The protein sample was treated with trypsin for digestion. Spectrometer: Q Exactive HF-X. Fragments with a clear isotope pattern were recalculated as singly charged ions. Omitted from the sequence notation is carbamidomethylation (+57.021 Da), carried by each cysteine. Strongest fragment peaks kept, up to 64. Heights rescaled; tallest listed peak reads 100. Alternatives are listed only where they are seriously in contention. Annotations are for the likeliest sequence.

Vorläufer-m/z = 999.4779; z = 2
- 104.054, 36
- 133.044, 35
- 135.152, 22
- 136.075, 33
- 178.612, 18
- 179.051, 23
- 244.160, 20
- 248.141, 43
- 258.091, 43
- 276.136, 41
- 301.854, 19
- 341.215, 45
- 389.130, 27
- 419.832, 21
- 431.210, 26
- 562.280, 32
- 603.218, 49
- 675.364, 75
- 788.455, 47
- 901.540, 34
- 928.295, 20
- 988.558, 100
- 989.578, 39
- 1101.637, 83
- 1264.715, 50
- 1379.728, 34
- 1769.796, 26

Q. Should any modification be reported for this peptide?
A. No reportable modification.

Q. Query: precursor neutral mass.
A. Take the m/z, subtract 1.00728, multiply what remains by 2, and you get 1996.941 Da.

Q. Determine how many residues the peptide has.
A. The peptide is 16 residues long.

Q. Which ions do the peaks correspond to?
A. 179.051 y1, 562.280 y4, 675.364 y5, 788.455 y6, 901.540 y7, 988.558 y8, 1101.637 y9, 1264.715 y10, 1379.728 y11, 389.130 b3, 431.210 y3-17, 258.091 int(PC), 104.054 imm M, 133.044 imm C(cam), 136.075 imm Y

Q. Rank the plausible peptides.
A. {"MPCTEDYLSLILNRLC": "99%"}

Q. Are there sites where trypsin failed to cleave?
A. 1 found, after R14.

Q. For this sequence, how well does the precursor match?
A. Error in ppm: -0.4 (calculated m/z 999.4783).